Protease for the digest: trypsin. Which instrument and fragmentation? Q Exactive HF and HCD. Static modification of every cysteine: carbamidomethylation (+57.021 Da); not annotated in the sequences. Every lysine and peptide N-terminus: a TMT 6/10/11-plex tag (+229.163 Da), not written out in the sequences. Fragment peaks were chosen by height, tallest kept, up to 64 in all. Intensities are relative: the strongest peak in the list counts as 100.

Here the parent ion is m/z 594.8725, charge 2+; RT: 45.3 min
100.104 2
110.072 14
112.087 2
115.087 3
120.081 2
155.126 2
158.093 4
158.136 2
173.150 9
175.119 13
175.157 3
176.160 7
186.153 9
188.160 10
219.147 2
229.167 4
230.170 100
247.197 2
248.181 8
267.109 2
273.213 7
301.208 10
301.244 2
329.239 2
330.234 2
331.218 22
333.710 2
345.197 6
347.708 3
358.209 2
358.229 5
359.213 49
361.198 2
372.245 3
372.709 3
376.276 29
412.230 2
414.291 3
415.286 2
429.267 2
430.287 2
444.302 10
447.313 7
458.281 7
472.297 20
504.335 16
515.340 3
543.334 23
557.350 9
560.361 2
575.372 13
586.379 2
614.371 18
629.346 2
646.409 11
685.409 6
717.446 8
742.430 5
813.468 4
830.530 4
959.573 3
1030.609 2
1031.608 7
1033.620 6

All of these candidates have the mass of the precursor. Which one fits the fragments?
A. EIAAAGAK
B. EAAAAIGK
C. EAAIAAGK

A (EIAAAGAK).

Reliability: firm
Annotated peaks:
* 376.276 = y(1)
* 447.313 = y(2)
* 504.335 = y(3)
* 575.372 = y(4)
* 646.409 = y(5)
* 717.446 = y(6)
* 830.530 = y(7)
* 359.213 = b(1)
* 472.297 = b(2)
* 543.334 = b(3)
* 614.371 = b(4)
* 685.409 = b(5)
* 742.430 = b(6)
* 813.468 = b(7)
* 430.287 = y(2)-NH3
* 331.218 = a(1)
* 444.302 = a(2)
* 515.340 = a(3)
* 586.379 = a(4)
* 230.170 = intact tag